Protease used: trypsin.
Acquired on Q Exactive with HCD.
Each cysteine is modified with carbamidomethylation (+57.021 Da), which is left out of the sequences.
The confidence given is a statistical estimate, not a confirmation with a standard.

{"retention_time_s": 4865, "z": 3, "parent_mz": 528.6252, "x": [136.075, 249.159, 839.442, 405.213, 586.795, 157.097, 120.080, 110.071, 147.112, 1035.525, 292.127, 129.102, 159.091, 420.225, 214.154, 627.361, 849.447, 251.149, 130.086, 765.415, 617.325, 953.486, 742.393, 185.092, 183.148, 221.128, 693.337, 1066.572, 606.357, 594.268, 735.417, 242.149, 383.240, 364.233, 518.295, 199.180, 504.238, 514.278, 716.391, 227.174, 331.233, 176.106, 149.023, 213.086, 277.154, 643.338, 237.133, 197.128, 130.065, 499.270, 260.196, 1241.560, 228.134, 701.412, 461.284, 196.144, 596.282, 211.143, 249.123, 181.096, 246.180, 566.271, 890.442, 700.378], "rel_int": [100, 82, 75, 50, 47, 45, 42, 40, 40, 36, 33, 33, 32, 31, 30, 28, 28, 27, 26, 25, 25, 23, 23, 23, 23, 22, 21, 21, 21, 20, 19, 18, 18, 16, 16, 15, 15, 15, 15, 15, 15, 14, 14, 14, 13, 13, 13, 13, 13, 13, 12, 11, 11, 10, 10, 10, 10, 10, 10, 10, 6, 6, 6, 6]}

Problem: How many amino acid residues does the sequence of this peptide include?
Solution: Its length is 13 residues.

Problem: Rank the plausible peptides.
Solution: LYQIINPDLMHVK
How sure: 0.99

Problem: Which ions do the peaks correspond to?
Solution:
imm. Y	136.075
a_2+	249.159
y_7+	839.442
b_3+	405.213
imm. H	110.071
y_1+	147.112
internal YQ	292.127
y_1-H2O+	129.102
y_7++	420.225
internal QI-CO	214.154
y_5+	627.361
y_1-NH3+	130.086
y_8+	953.486
y_6+	742.393
internal PD-CO	185.092
internal PDLMHV	693.337
y_9+	1066.572
internal PDLMH	594.268
internal QI	242.149
y_3+	383.240
b_4+	518.295
internal II-CO	199.180
y_4+	514.278
internal II	227.174
internal PD	213.086
b_2+	277.154
internal HV	237.133
internal IN	228.134
y_2+	246.180

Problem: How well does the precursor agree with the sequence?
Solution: Referenced to the computed m/z of 528.6253, the error is -0.2 ppm.

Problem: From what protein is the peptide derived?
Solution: Nucleolar complex protein 4 (NOC4, Q06512), residues 341 to 353.